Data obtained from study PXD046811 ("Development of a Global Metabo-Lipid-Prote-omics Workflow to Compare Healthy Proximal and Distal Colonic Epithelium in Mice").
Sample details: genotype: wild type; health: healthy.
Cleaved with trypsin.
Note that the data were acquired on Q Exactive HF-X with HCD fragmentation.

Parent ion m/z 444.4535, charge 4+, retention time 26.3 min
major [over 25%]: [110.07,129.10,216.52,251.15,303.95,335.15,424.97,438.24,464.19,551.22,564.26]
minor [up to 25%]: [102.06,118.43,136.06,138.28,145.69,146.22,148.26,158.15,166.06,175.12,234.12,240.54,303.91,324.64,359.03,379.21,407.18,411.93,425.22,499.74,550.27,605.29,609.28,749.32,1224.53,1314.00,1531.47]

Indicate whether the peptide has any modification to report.
Yes. Present: carbamidomethylation on C14.

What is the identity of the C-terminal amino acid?
It is arginine (R).

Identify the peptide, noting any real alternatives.
IHQPQAHEGEPSEC[Carbamidomethyl]R
Confidence: secure

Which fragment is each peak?
b2 (251.15) | b10 2+ (564.26) | immonium H (110.07) | y4 (551.22) | y3 (464.19) | y2 (335.15) | b3 (379.21) | y1 (175.12) | internal QPQA (425.22) | b9 2+ (499.74) | y5 2+ (324.64) | immonium E (102.06)

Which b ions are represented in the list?
b2, b3, b9 and b10.